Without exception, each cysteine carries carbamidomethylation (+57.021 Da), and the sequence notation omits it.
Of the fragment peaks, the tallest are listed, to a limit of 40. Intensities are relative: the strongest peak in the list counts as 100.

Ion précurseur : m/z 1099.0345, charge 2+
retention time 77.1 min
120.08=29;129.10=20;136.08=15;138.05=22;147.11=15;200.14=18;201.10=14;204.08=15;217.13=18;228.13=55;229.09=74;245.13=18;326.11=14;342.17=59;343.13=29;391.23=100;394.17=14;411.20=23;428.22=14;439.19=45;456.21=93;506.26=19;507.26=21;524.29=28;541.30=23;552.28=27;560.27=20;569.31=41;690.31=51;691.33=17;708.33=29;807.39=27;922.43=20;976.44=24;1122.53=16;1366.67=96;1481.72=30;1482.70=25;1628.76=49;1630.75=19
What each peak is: 391.23 y3 | 1366.67 y11 | 456.21 b4 | 229.09 NN internal | 342.17 b3 | 228.13 b2 | 690.31 y5-H2O | 1628.76 y13 | 439.19 b4-NH3 | 569.31 b5 | 1481.72 y12 | 708.33 y5 | 120.08 immonium F | 343.13 NNN internal | 807.39 y6 | 552.28 b5-NH3 | 560.27 PFSLD internal | 129.10 y1-H2O | 922.43 y7 | 506.26 y4 | 200.14 a2 | 245.13 PF internal | 217.13 PF-CO internal | 1122.53 y9 | 147.11 y1 | 428.22 a4 | 201.10 NN-CO internal
Match: INNNIFDPFSLDVW(+15.99)DPFK
Confidence: probable
Molecular formula: C104H145N23O30
Monoisotopic mass: 2196.0528 Da
Precursor error: +0.8 ppm
Matched intensity: 80%
Backbone bonds with an ion: 13 of 17
Observed mass: 2196.054 Da
Stretches of unproven order: I1-N2, P8-F9, S10-L11, P16-F17

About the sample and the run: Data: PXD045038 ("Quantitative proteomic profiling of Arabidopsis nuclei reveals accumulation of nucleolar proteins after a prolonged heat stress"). The sample was taken from Arabidopsis thaliana. Protease for the digest: trypsin. The measurements were made on Q Exactive Plus.